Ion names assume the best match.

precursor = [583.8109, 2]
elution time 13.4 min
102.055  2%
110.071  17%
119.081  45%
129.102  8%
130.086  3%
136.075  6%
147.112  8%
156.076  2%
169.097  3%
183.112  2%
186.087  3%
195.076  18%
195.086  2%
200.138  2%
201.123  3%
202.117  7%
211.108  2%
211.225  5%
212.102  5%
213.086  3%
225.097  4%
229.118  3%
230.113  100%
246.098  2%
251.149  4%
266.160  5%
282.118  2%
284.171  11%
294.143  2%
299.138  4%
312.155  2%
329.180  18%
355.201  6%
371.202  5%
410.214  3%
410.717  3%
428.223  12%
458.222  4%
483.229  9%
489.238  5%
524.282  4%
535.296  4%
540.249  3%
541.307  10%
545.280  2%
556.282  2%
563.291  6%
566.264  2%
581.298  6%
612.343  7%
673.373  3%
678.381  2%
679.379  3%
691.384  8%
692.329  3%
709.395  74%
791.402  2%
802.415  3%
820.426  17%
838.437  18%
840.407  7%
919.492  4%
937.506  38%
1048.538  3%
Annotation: y1 +K at 147.112; y2 +H at 284.171; y3 +S at 371.202; y4 +G at 428.223; y5 +L at 541.307; y6 +A at 612.343; y7 +P at 709.395; y7²⁺ at 355.201; y8 +E at 838.437; y9 +V at 937.506; b2 +TQ at 230.113; b3 +V at 329.180; b4 +E at 458.222; y1-H2O at 129.102; y1-NH3 at 130.086; y2-H2O at 266.160; y4-H2O at 410.214; y5-NH3 at 524.282; y7-H2O at 691.384; y8-H2O at 820.426; y8-H2O²⁺ at 410.717; y9-H2O at 919.492; y10-NH3 at 1048.538; b2-H2O at 212.102; b2-NH3 at 213.086; b3-NH3 at 312.155; a2 at 202.117; internal PA at 169.097; internal VE-CO at 201.123; internal VE-H2O at 211.108; internal SH at 225.097; internal VE at 229.118; internal GSH at 282.118; internal PALGSH at 563.291; imm(E) at 102.055; imm(H) at 110.071
Sequences that fit:
#1 TQVEPALGSHK - confident
Mods: none; Elemental formula: C50H83N15O17; Precursor mass error: -1.6 ppm; Bond coverage: 9 of 10; Precursor neutral mass: 1165.607 Da; Order not fixed by the main ion series: T1-Q2

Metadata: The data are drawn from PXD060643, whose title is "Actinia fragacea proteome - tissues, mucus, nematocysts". The specimen is from Actinia fragacea. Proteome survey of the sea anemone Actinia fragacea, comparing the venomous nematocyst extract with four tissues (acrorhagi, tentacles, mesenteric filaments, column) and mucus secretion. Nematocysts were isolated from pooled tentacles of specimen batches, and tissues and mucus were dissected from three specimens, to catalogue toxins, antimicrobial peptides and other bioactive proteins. Digest: trypsin. Instrument used: Q Exactive HF.